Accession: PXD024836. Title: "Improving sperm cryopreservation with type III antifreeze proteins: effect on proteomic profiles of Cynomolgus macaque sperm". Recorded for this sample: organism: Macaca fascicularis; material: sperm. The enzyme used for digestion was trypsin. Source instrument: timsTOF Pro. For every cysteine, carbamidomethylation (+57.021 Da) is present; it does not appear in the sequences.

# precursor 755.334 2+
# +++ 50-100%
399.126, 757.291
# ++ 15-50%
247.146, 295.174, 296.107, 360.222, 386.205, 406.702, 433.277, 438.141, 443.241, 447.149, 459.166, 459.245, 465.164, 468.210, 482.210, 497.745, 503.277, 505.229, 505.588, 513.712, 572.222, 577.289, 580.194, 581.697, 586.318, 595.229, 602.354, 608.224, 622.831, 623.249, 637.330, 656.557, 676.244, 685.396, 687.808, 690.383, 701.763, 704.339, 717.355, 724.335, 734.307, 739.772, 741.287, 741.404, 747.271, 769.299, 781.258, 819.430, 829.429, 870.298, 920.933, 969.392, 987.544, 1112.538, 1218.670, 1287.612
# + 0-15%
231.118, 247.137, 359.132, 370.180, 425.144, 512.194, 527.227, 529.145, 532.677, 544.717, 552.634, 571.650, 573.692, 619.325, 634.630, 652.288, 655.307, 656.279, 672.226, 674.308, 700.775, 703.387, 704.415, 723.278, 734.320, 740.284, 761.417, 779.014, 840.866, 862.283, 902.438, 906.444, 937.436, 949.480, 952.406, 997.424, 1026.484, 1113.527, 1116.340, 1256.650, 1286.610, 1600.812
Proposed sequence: VFIIETMGGYCGY
Reliability: 45%
Assignments: y3 = 399.126, b5 = 602.354, b3 = 360.222, y6 = 676.244, b2 = 247.146, b6-H2O = 685.396